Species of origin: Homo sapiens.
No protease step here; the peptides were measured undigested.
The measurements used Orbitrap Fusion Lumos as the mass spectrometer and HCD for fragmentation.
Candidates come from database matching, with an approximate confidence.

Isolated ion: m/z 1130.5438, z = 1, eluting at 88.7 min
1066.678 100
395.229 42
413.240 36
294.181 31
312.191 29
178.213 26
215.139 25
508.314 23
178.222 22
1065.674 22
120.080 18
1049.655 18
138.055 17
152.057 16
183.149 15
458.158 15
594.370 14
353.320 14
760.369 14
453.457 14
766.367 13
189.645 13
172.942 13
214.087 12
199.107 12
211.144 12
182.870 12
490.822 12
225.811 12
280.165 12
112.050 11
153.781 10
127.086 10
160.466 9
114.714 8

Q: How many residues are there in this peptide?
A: 9 residues.

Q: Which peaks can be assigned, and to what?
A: 458.16 (y3 +M[Oxidation]EY) | 199.11 (b2 +TP) | 312.19 (b3 +I) | 413.24 (b4 +T) | 395.23 (b4-H2O) | 508.31 (b5-H2O) | 120.08 (imm. F)

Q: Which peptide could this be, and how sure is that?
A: TPITIFM[Oxidation]EY 99%

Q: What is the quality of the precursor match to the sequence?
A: Compared with the calculated m/z (1130.5438), the error amounts to 0.0 ppm.

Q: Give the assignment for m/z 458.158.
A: m/z 458.158 is assigned as y3, that is, the last 3 residues (MEY), charge 1+.

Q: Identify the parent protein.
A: Integrin alpha-V (ITGAV, P06756), residues 583 to 591.